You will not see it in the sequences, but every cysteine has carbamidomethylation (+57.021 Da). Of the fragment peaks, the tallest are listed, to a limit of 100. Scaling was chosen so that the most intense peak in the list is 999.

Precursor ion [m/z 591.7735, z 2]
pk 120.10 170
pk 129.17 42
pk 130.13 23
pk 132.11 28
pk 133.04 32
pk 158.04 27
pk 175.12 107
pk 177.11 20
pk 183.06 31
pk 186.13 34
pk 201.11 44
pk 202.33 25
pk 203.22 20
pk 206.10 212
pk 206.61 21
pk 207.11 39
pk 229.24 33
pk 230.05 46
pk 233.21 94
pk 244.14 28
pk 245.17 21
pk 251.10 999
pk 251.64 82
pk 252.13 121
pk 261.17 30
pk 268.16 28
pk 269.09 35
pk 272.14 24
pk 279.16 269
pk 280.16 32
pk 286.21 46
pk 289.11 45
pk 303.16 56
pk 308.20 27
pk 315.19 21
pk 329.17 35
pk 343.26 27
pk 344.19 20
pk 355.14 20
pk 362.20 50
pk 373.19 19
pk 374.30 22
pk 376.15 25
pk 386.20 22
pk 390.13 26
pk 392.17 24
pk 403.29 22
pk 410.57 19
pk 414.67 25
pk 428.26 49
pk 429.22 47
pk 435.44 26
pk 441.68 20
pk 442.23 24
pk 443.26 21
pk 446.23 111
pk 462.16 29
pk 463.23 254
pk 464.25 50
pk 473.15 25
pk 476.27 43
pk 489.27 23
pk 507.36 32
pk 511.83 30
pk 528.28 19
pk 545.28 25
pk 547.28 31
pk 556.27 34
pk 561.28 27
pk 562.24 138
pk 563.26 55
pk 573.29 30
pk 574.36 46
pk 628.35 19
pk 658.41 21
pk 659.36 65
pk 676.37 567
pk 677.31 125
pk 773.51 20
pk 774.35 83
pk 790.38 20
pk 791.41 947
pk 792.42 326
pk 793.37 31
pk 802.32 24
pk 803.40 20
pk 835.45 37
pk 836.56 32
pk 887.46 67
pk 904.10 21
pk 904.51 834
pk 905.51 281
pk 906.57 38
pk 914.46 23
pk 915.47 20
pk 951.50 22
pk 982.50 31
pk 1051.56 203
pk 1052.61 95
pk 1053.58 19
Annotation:
120.10 → imm F
175.12 → y1
251.10 → a2
261.17 → b2-H2O
279.16 → b2
286.21 → y2-NH3
303.16 → y2
374.30 → b3-H2O
392.17 → b3
446.23 → y3-NH3
463.23 → y3
464.25 → y3+i
489.27 → b4-H2O
507.36 → b4
545.28 → y4-NH3
562.24 → y4
563.26 → y4+i
659.36 → y5-NH3
676.37 → y5
677.31 → y5+i
774.35 → y6-NH3
791.41 → y6
792.42 → y6+i
887.46 → y7-NH3
904.51 → y7
905.51 → y7+i
1051.56 → y8
1052.61 → y8+i
Proposed sequence: MFIDNVCQR, 99%
Modified residues: only the fixed ones
Formula: C49H79N15O15S2
Matched intensity: 71%
Bonds covered: 8 of 8
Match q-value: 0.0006
Measured neutral mass: 1181.532 Da
Stretches of unproven order: none

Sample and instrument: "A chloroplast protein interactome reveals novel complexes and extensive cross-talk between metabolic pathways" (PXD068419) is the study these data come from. Organism of origin: Chlamydomonas reinhardtii. Cryo-ground cells, digitonin solubilization, anti-FLAG magnetic bead pull-down with 3xFLAG peptide elution, short SDS-PAGE, in-gel trypsin digestion; nanoLC C18 30-min gradient, Orbitrap Fusion Lumos DDA positive mode, HCD ion-trap MS2. Recorded for this sample: material: cells; genotype: expressing Venus-3xFLAG-tagged chloroplast protein; treatment: anti-FLAG affinity purification; medium: TP medium, air bubbling, 150 umol photons m-2 s-1 light; extract: FLAG pull-down eluate, in-gel tryptic digest. The proteins underwent trypsin digestion. Data were collected on Orbitrap Fusion Lumos. Low-resolution MS/MS; allow 0.5 m/z on fragment masses.